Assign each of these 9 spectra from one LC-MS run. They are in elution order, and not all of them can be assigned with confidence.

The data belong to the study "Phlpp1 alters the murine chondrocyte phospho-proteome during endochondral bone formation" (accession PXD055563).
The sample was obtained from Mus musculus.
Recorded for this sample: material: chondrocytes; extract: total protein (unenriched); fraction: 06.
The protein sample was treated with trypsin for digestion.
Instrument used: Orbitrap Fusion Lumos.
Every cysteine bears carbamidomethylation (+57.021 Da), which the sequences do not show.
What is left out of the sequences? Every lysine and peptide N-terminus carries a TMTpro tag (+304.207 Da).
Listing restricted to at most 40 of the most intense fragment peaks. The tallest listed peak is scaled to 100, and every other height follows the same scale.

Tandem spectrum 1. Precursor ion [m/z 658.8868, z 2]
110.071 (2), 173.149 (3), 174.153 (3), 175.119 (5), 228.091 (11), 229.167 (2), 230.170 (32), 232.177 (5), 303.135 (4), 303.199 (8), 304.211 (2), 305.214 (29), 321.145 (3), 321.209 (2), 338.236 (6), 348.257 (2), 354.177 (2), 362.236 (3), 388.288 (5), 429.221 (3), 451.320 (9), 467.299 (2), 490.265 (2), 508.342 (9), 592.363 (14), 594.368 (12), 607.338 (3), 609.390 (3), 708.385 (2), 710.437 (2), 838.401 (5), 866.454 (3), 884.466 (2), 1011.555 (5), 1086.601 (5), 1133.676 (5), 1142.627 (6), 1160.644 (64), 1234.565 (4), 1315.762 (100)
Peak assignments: y1 at 451.320 | y2 at 508.342 | y3 at 609.390 | y4 at 710.437 | b1 at 362.236 | b4 at 607.338 | b5 at 708.385 | b7 at 866.454 | y3-NH3 at 592.363 | whole tag at 305.214
Proposed sequence: GTGSTTGK (80%)

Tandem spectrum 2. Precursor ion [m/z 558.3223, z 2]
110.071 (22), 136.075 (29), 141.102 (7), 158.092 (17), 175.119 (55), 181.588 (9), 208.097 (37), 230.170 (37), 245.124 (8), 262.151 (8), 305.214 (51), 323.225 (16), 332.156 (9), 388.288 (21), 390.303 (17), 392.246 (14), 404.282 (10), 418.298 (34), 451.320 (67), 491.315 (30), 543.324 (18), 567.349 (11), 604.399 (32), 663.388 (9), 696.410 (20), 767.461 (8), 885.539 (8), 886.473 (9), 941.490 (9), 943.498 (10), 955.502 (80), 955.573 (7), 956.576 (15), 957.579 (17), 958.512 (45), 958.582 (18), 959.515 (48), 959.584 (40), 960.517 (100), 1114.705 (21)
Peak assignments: y1 at 175.119 | y2 at 262.151 | b1 at 392.246 | b2 at 491.315 | b3 at 604.399 | b4 at 767.461 | y1-NH3 at 158.092 | y2-NH3 at 245.124 | y3-NH3 at 332.156 | imm(Y) at 136.075 | whole tag at 305.214
Proposed sequence: SVIYSSR (99%)
PTMs: only the fixed ones
Protein's organism: Mus musculus

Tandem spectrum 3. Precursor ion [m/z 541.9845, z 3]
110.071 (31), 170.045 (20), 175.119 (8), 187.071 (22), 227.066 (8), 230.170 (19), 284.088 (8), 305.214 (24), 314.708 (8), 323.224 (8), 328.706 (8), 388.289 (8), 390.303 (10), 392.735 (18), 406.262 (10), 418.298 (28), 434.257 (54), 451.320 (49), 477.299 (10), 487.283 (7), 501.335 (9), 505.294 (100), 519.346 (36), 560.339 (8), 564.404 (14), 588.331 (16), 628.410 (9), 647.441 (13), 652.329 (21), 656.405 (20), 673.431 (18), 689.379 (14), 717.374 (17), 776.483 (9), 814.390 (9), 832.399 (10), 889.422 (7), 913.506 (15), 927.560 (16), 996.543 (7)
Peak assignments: y1 at 451.320 | y2 at 564.404 | b1 at 418.298 | b2 at 519.346 | b3 at 656.405 | b3 2+ at 328.706 | b4 2+ at 392.735 | b5 at 913.506 | y3-CH4SO at 647.441 | y4-CH4SO at 776.483 | b2-H2O at 501.335 | b6-CH4SO at 996.543 | a1 at 390.303 | a3 at 628.410 | imm(H) at 110.071 | whole tag at 305.214
Proposed sequence: ITHQEM[Oxidation]IK (99%)
PTMs: oxidation on M6
Protein's organism: Mus musculus

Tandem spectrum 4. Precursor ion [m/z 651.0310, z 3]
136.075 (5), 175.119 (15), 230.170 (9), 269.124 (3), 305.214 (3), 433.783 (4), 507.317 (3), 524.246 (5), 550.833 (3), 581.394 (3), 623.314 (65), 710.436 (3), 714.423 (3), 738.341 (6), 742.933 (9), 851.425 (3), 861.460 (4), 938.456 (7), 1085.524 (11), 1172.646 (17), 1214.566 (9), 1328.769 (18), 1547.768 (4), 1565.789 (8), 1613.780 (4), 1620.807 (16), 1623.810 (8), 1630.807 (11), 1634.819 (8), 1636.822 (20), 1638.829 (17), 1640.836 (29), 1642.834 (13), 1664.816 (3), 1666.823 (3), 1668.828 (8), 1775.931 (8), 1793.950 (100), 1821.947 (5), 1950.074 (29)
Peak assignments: y1 at 175.119 | y4 at 524.246 | y5 at 623.314 | y6 at 738.341 | y7 at 851.425 | y8 at 938.456 | y9 at 1085.524 | y10 at 1214.566 | b2 2+ at 433.783 | b3 2+ at 507.317 | b4 2+ at 550.833 | b6 at 1328.769 | b7 2+ at 714.423 | b8 2+ at 742.933 | imm(Y) at 136.075 | whole tag at 305.214
Proposed sequence: KEFSIDVGYER (99%)
PTMs: only the fixed ones
Protein's organism: Mus musculus

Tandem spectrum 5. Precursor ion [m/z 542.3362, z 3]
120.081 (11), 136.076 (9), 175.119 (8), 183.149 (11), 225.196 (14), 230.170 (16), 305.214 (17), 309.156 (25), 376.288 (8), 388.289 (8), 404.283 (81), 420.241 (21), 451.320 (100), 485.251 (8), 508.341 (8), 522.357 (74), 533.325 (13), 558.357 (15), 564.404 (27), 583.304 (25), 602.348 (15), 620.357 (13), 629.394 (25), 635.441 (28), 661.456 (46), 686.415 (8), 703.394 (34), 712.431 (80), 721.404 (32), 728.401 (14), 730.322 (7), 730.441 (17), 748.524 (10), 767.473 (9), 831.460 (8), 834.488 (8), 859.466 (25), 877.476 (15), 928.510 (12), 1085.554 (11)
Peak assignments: y1 at 451.320 | y2 at 522.357 | y3 at 635.441 | y4 at 748.524 | b1 at 404.283 | b3 at 558.357 | b4 at 629.394 | b5 at 730.441 | b6 at 877.476 | b5-H2O at 712.431 | b6-H2O at 859.466 | a1 at 376.288 | whole tag at 305.214
Proposed sequence: VPGATM[Oxidation]LLAK (99%)
PTMs: oxidation on M6
Protein's organism: Mus musculus

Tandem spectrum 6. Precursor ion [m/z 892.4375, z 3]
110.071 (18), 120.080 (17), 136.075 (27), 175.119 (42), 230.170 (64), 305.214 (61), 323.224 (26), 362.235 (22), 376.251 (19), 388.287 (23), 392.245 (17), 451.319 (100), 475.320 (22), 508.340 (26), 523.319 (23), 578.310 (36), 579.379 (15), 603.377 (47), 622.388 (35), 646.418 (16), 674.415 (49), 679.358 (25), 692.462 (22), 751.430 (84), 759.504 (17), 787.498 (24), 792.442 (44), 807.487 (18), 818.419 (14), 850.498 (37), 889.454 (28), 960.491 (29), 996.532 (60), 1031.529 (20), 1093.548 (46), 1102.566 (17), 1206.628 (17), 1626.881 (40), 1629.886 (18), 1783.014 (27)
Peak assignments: y1 at 175.119 | b1 at 376.251 | b2 at 523.319 | b3 at 622.388 | b4 at 751.430 | b5 at 850.498 | y8-CH4SO at 818.419 | y9-CH4SO at 889.454 | y10-CH4SO at 960.491 | y11-CH4SO at 1031.529 | y12-CH4SO at 1102.566 | imm(F) at 120.080 | whole tag at 305.214
Proposed sequence: AFVEVNEEGTEAAAATAGM[Oxidation]MTVR (50%); alternatively AFVEVNEEGTEAAAATAGMM[Oxidation]TVR (40%)
The site of the modification is ambiguous.
Likely co-fragmented peptide: SADTLWDIQK [z=2] - y1 at 451.319 | b3 at 578.310 | y2 at 579.379 | b4 at 679.358 | y3 at 692.462 | b5 at 792.442 | y4 at 807.487 | b7 at 1093.548 | b8 at 1206.628

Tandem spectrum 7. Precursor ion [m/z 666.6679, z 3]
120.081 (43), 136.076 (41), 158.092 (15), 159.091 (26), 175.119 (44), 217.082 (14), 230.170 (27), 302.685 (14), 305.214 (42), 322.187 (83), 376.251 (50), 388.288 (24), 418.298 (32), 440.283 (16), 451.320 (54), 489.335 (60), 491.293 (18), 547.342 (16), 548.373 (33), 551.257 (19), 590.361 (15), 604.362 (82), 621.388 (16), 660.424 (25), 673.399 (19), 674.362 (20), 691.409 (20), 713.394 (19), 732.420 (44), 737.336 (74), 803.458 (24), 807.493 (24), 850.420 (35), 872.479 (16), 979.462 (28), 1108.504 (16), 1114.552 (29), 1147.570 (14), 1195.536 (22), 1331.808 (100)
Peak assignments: y1 at 175.119 | y2 at 322.187 | y4 at 551.257 | y5 at 737.336 | y6 at 850.420 | y7 at 979.462 | y8 at 1108.504 | y9 at 1195.536 | b1 at 376.251 | b2 at 489.335 | b3 at 604.362 | b4 at 732.420 | b5 at 803.458 | y1-NH3 at 158.092 | b6-H2O at 872.479 | internal SE at 217.082 | imm(F) at 120.081 | imm(W) at 159.091 | whole tag at 305.214
Proposed sequence: ALDQASEEIWNDFR (99%)
PTMs: only the fixed ones
Protein's organism: Mus musculus

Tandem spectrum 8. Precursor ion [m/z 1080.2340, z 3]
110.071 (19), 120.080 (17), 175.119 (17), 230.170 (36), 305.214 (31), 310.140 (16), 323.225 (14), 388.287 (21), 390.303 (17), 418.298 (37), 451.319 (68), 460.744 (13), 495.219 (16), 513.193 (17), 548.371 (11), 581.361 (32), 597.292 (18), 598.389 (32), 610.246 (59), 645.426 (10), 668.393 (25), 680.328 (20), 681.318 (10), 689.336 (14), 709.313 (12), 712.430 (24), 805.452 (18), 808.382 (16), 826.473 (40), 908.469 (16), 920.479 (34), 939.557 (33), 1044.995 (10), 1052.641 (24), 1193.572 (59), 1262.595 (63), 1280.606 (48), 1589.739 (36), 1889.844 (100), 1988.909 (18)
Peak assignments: y1 at 451.319 | y2 at 598.389 | y3 at 712.430 | y4 at 826.473 | y5 at 939.557 | y6 at 1052.641 | b1 at 418.298 | b2 at 581.361 | b3 at 668.393 | b4 at 805.452 | b5 at 920.479 | b5 2+ at 460.744 | b8 at 1193.572 | b8 2+ at 597.292 | b9 at 1280.606 | b10 2+ at 689.336 | b12 at 1589.739 | b15 at 1889.844 | b16 at 1988.909 | b9-H2O at 1262.595 | b10-H2O 2+ at 680.328 | a1 at 390.303 | internal PPD at 310.140 | internal PPDAN at 495.219 | internal PDAND at 513.193 | internal PPDAND at 610.246 | imm(H) at 110.071 | imm(F) at 120.080 | whole tag at 305.214
Proposed sequence: IYSHDGTDSPPDANDVVVILNNFK (99%)
PTMs: only the fixed ones
Protein's organism: Mus musculus

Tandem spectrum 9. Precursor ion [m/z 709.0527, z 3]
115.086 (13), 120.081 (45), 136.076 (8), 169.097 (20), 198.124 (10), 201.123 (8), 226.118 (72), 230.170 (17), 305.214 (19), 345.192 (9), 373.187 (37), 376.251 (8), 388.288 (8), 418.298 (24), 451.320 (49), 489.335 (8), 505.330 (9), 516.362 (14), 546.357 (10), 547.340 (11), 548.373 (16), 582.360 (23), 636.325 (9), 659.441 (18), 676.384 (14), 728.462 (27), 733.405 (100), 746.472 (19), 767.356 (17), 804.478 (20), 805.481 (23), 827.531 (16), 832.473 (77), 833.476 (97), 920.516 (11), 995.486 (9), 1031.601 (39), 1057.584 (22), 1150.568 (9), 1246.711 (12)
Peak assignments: y4 at 636.325 | b4 at 767.356 | imm(F) at 120.081 | whole tag at 305.214
Proposed sequence: EEM[Oxidation]GIGGVLGLLWFQR (60%); alternatively SLYWGM[Oxidation]YGTTPPK (5%)
More than one sequence is compatible with the scan.